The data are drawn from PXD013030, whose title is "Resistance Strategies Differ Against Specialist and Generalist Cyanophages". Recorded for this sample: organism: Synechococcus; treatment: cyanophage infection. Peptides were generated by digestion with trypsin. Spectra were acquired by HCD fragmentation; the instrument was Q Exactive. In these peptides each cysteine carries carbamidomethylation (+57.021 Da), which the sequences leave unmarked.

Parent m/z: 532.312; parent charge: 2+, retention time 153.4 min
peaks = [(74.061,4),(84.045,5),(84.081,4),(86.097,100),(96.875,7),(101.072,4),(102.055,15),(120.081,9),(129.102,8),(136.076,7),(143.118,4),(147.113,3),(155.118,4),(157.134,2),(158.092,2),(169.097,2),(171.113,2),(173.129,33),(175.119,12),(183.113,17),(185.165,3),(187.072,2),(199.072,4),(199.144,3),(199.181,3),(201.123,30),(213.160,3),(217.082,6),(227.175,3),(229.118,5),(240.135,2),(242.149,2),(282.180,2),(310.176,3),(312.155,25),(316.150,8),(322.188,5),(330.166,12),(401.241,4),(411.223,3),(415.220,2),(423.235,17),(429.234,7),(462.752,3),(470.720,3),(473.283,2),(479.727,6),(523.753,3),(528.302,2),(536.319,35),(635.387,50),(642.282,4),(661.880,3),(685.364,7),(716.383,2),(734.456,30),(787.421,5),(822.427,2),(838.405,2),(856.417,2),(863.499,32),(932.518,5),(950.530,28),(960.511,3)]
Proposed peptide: LSEVVLTFR (confidence 99%)
Mods: none; Molecular formula: C49H82N12O14; Calculated monoisotopic mass: 1062.6073 Da; Intensity explained: 82%; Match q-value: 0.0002; Observed mass: 1062.609 Da; Order taken from the database: none
Peak identities:
- imm(T), 74.061
- imm(E-H2O), 84.045
- imm(L/I), 86.097
- imm(E), 102.055
- imm(F), 120.081
- y1-NH3, 158.092
- a2, 173.129
- y1, 175.119
- b2-H2O, 183.113
- VL-CO internal, 185.165
- SE-H2O internal, 199.072
- VV internal, 199.144
- b2, 201.123
- VL internal, 213.160
- SE internal, 217.082
- EV internal, 229.118
- b3-H2O, 312.155
- SEV internal, 316.150
- y2, 322.188
- b3, 330.166
- a4, 401.241
- b4-H2O, 411.223
- SEVV internal, 415.220
- y3, 423.235
- b4, 429.234
- b5, 528.302
- y4, 536.319
- y5, 635.387
- y6, 734.456
- y7, 863.499
- y8-H2O, 932.518
- y8, 950.530